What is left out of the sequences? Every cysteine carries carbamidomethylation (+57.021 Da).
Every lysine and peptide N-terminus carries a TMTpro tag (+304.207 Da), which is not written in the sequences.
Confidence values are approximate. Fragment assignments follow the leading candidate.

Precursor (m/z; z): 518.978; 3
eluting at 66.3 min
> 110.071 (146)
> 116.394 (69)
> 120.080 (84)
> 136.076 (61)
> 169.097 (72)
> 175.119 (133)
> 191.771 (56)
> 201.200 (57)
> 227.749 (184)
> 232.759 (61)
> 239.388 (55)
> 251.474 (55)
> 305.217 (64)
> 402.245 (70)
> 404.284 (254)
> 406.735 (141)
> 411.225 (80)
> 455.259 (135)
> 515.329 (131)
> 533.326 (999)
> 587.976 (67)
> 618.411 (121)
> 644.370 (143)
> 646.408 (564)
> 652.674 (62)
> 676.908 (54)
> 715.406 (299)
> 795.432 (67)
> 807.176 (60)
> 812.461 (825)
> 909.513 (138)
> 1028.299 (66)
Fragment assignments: 169.097: PA internal, 175.119: y1, 402.245: y3, 404.284: b1, 406.735: y7^2+, 411.225: PAEL internal, 455.259: y8^2+, 515.329: y4, 533.326: b2, 618.411: a3, 644.370: y5, 646.408: b3, 715.406: y6, 795.432: y7-NH3, 812.461: y7, 909.513: y8
Call: VELPPAELVQR (very high, 99%)
PTMs: only the fixed ones
Chemical formula: C64[13C]7H120N16[15N]2O20
Calculated monoisotopic mass: 1553.9102 Da
Explained intensity: 78%
Backbone bonds with an ion: 9 of 10
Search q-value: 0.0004
Protein: SURP and G-patch domain-containing protein 1 (SUGP1, Q8IWZ8)
Position in protein: 394-404
Observed mass: 1553.912 Da
Order not shown by the fragments: V9-Q10

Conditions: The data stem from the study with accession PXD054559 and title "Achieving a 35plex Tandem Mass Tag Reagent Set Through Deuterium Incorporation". Sample origin: Homo sapiens. Experimental condition: material: cells. Proteolytic enzyme: trypsin. The method of fragmentation was HCD.